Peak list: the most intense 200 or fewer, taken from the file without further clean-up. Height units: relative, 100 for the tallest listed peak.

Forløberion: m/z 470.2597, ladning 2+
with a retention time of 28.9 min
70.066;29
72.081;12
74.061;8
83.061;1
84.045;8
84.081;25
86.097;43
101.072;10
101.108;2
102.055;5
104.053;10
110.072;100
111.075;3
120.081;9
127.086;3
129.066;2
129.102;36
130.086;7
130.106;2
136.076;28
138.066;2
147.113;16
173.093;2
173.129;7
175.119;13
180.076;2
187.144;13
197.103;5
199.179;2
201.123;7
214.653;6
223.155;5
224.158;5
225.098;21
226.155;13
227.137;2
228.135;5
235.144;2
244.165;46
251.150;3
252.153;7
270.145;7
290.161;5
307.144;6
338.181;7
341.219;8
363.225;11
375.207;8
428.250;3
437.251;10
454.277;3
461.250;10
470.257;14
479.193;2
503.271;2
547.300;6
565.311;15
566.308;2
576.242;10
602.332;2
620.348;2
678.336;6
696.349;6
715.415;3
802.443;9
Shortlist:
- HSLVQMPK - high, 99%
PTMs: none; Chemical formula: C41H70N12O11S; Theoretical neutral mass: 938.5008 Da; Error: +4.3 ppm; Intensity explained: 76%; Backbone bonds with an ion: 7 of 7; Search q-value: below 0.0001
Fragment ions:
70.066 → P immonium
72.081 → V immonium
84.045 → Q-NH3 immonium
84.081 → K-NH3 immonium
86.097 → L/I immonium
101.072 → Q immonium
101.108 → K immonium
104.053 → M immonium
110.072 → H immonium
111.075 → H immonium isotope
129.102 → y1-H2O
130.086 → y1-NH3
130.106 → y1-H2O isotope
147.113 → y1
173.129 → SL-CO internal
197.103 → a2
201.123 → SL internal
225.098 → b2
226.155 → y2-H2O
227.137 → y2-NH3
228.135 → VQ internal
244.165 → y2
338.181 → b3
341.219 → LVQ internal
375.207 → y3
428.250 → SLVQ internal
437.251 → b4
461.250 → prec-H2O++
470.257 → prec++
503.271 → y4
547.300 → b5-H2O
565.311 → b5
602.332 → y5
678.336 → b6-H2O
696.349 → b6
715.415 → y6
802.443 → y7

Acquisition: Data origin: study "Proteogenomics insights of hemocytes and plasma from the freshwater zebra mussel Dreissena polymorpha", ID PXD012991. Sample source (organism): Dreissena polymorpha. Proteins were cut into peptides with trypsin. The measurements were made on Q Exactive.